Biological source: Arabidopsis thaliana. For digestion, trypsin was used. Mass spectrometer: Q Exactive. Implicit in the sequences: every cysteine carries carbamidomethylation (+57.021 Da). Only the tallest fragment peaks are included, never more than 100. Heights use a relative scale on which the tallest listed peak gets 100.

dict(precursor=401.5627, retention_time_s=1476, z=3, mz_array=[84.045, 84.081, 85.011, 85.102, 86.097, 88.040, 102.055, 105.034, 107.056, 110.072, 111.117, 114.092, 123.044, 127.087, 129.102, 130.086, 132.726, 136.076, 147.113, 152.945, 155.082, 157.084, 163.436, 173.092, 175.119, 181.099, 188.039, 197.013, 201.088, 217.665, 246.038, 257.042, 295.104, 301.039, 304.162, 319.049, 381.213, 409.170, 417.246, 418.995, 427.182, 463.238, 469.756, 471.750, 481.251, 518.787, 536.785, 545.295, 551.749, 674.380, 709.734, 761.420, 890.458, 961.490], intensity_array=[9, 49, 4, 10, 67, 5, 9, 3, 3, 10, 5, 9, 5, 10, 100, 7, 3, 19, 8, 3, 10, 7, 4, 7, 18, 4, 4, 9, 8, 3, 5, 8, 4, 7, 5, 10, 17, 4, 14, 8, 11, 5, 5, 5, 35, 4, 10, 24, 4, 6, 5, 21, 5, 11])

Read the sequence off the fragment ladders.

With a charge of 3+, the precursor at m/z 401.5627 amounts to 1201.666 Da as a neutral molecule.

y series (read from the C-terminus; start 19.018, water plus a proton):
y1 175.119: +156.101 = R
y2 304.162: +129.043 = E
y3 417.246: +113.084 = L/I
y5 674.380: +257.134 = a gap (could be A + W, or E + K, or R + T, in either order)
y6 761.420: +87.040 = S
y7 890.458: +129.038 = E
y8 961.490: +71.032 = A
From the last y ion to the whole peptide (MH+): 241.18 = a gap (could be K + L/I, in either order)

Combined: {241.18}AES{257.134}LER. These steps give only the mass of each gap. Mass does not tell L from I, so L stands for either.

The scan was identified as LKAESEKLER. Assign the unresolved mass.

LK accounts for the 241.18 gap (calc. 241.179).
EK accounts for the 257.134 gap (calc. 257.138).
Calculated mass 1201.667 Da; observed 1201.666 Da.

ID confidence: almost certain
Annotated peaks: 175.119 y1; 304.162 y2; 417.246 y3; 674.380 y5; 761.420 y6; 381.213 y6++; 890.458 y7; 961.490 y8; 481.251 y8++; 545.295 y9++; 536.785 y9-NH3++; 84.045 immonium E-H2O; 84.081 immonium K-NH3; 86.097 immonium L/I; 102.055 immonium E